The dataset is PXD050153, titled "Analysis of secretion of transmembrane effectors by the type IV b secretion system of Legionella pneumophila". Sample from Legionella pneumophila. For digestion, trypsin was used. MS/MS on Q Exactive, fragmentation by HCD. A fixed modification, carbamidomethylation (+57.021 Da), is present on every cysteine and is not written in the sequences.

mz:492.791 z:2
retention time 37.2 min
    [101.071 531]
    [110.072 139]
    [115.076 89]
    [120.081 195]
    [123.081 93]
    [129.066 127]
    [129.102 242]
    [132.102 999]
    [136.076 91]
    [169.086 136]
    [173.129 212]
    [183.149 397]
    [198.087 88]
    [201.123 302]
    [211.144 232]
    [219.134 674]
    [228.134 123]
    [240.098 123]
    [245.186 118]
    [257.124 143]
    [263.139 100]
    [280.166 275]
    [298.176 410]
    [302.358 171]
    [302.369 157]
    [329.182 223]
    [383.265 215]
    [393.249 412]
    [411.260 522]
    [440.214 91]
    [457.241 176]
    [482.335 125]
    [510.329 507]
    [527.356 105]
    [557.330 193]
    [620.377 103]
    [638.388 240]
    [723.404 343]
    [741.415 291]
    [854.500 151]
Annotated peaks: y1 +L = 132.102; y2 +S = 219.134; b2 +PL = 211.144; b3 +S = 298.176; b4 +I = 411.260; b5 +V = 510.329; b6 +Q = 638.388; y2-H2O = 201.123; y3-H2O = 329.182; y4-H2O = 457.241; b3-H2O = 280.166; b4-H2O = 393.249; b6-H2O = 620.377; a2 = 183.149; a4 = 383.265; a5 = 482.335; internal VQ = 228.134; internal QQ = 257.124; imm(Q) = 101.071
Suggested sequence: PLSIVQQSL, probability 0.99
Modified residues: none
Formula: C44H77N11O14
Theoretical neutral mass: 983.5651 Da
Share of listed intensity explained: 67%
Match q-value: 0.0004
Protein match: Inosine-5'-monophosphate dehydrogenase (guaB, A0A2S6EYA9)
Location: 2-10
Species: Legionella pneumophila
Neutral mass: 983.567 Da
Cleavage: one end was not made by the enzyme